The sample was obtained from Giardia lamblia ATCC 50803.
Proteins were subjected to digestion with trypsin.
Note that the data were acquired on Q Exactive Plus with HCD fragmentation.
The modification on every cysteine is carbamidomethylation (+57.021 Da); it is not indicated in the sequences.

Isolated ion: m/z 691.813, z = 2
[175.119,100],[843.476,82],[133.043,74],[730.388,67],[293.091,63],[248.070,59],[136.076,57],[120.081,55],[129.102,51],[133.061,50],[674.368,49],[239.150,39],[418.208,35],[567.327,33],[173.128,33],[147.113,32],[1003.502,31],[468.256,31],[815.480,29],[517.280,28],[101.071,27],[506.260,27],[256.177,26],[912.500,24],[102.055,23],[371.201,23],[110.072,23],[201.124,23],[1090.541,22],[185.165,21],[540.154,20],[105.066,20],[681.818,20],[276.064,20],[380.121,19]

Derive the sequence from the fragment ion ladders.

Precursor at m/z 691.813 and 2+, hence neutral mass 1381.611 Da.

y ions: C-terminus first, starting mass water plus a proton (19.018):
y1 133.061: +114.043 = N
y2 293.091: +160.030 = C(+57.02)
y3 380.121: +87.030 = S
y4 540.154: +160.033 = C(+57.02)
Intact peptide (MH+) less the final y ion: 842.46 = an unassigned stretch

Reading from the N-terminal end, the b series starts at a proton (1.007):
b2 256.177: +255.170 = a gap, perhaps R + V
b4 468.256: +212.079 = a gap, perhaps D + P
b5 567.327: +99.071 = V
b6 730.388: +163.061 = Y
b7 843.476: +113.088 = L/I
b8 1003.502: +160.026 = C(+57.02)
b9 1090.541: +87.039 = S
Going from the last b ion to the whole peptide (MH+ minus water): 274.07 = a gap, perhaps C(+57.02) + N

So far the sequence reads [gap 255.170][gap 212.079]VYLCSCN, with masses in place of the unread parts. L stands for leucine or isoleucine, which have the same mass.

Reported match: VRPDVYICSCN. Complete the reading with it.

VR accounts for the 255.170 gap (calc. 255.170).
PD accounts for the 212.079 gap (calc. 212.080).
Calculated mass 1381.612 Da; observed 1381.611 Da.

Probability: 0.99
Peaks accounted for: imm C(cam) at 133.043, y1 at 133.061, imm Y at 136.076, b2-NH3 at 239.150, internal CS at 248.070, b2 at 256.177, y2-NH3 at 276.064, y2 at 293.091, y3 at 380.121, b4 at 468.256, y4 at 540.154, b5 at 567.327, b6 at 730.388, a7 at 815.480, b7 at 843.476, b8 at 1003.502, b9 at 1090.541